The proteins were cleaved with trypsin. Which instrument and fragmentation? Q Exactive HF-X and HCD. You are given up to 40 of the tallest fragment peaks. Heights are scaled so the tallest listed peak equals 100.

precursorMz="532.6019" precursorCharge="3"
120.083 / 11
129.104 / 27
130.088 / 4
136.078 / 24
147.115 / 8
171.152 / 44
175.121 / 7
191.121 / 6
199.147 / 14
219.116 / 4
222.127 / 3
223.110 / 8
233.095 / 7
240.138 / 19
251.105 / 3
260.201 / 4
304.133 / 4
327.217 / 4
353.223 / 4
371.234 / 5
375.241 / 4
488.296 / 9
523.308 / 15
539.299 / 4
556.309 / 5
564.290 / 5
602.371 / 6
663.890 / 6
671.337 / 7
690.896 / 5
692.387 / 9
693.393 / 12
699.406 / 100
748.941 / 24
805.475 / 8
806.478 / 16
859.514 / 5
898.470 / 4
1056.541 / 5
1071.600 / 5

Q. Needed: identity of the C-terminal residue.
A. That is arginine (R).

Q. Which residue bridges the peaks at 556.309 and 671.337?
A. The gap amounts to 115.028; the matching residue is aspartate (D) at residue mass 115.027.

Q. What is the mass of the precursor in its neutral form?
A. The calculation (m/z − 1.00728) × 3 returns 1594.784 Da.

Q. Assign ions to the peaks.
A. 175.12 is y1+ | 556.31 is y4+ | 671.34 is y5+ | 898.47 is y7+ | 1056.54 is y9+ | 564.29 is y10++ | 251.11 is b2+ | 233.10 is b2-H2O+ | 304.13 is b3-H2O+ | 223.11 is a2+ | 120.08 is immonium F | 136.08 is immonium Y

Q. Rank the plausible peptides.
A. YSAFAGTNLDMHLR
Posterior probability: 99%